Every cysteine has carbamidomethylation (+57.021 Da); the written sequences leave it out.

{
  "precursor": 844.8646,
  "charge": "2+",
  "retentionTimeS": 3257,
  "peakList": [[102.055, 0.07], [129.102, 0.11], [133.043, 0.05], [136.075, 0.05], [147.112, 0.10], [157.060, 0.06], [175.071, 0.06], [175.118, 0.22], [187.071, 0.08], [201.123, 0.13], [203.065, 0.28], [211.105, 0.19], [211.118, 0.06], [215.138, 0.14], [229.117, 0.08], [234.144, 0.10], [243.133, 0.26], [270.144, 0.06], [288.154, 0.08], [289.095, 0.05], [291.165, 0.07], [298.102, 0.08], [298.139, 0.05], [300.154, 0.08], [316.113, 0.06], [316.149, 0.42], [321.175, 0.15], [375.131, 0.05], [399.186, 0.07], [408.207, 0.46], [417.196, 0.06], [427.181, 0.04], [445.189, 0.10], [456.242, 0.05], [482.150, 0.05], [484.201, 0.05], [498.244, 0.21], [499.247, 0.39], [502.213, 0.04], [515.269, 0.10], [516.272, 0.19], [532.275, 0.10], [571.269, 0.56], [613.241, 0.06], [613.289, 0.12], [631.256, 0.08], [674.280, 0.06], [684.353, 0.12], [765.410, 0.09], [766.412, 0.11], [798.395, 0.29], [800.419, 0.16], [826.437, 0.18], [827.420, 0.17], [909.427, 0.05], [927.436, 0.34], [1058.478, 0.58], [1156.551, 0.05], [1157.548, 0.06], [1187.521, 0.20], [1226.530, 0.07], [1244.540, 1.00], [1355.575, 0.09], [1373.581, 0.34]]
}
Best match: SDLEGEMENIYSSSK
Probability correct: 0.99
Lower-ranked matches: n/a
Chemical formula: C69H109N17O30S | Mass error: -5.9 ppm | Share of listed intensity explained: 70% | Bonds covered: 13 of 14 | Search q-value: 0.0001 | Protein match: Angiotensin-converting enzyme (LOC116302489, A0A6P8IMP8) | Position in protein: 147-161 | Observed mass: 1687.715 Da | Termini: one end was not made by the enzyme
Labelled peaks: imm(E) (102.055) | y1-H2O (129.102) | imm(Y) (136.075) | y1 (147.112) | a2 (175.071) | int. EG (187.071) | int. DL-CO (201.123) | b2 (203.065) | int. LE-CO (215.138) | int. DL (229.117) | y2 (234.144) | int. LE (243.133) | a3 (288.154) | int. EGE-H2O (298.102) | b3-H2O (298.139) | int. LEG (300.154) | int. EGE (316.113) | b3 (316.149) | y3 (321.175) | int. MEN (375.131) | y4 (408.207) | a4 (417.196) | b4-H2O (427.181) | b4 (445.189) | b5-H2O (484.201) | b5 (502.213) | y5 (571.269) | b6-H2O (613.241) | b6 (631.256) | y6 (684.353) | y7 (798.395) | y8-H2O (909.427) | y8 (927.436) | y9 (1058.478) | y10 (1187.521) | y11-H2O (1226.530) | y11 (1244.540) | y12-H2O (1355.575) | y12 (1373.581)

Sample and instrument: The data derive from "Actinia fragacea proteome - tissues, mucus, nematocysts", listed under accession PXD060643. Sample organism: Actinia fragacea. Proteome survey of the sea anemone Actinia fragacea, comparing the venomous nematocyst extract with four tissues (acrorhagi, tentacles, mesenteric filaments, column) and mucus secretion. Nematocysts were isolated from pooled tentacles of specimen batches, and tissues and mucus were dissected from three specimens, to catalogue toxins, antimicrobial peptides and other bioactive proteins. Sample details: extract: SDT buffer protein extract, trypsin digest. Protease used: trypsin. For these measurements the instrument was Q Exactive HF and fragmentation was done by HCD.